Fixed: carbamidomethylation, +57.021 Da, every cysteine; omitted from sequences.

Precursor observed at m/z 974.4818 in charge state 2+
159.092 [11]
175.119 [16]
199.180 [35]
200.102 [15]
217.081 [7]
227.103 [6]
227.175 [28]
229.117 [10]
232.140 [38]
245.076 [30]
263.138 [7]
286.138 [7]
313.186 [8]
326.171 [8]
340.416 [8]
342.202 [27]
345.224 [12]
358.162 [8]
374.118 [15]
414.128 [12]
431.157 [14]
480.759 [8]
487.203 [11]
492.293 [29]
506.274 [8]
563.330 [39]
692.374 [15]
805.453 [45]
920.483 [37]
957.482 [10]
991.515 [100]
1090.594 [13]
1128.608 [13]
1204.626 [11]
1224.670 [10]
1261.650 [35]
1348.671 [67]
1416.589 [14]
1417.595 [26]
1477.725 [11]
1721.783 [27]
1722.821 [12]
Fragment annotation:
y1: 175.119
y2: 232.140
y3: 345.224
y4: 492.293
y5: 563.330
y6: 692.374
y7: 805.453
y8: 920.483
y9: 991.515
y10: 1090.594
y11: 1204.626
y12: 1261.650
y13: 1348.671
y14: 1477.725
y16: 1721.783
b2: 227.175
b3: 342.202
a2: 199.180
int. ES: 217.081
int. LD: 229.117
int. DE: 245.076
int. VAD: 286.138
int. LDE: 358.162
int. DEE: 374.118
int. LDEE: 487.203
What it could be: {"LLDEESGNVADLEAFIGR": "firm"}
Mods: none
Chemical formula: C84H134N22O31
Intensity explained: 78%
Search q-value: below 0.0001
Protein: Ribonuclease G (cafA, Q9HVU4)
Neutral mass: 1946.949 Da
Order taken from the database: none

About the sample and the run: Sampled organism(s): Pseudomonas aeruginosa PAO1. Protease for the digest: trypsin. Acquisition instrument: Q Exactive.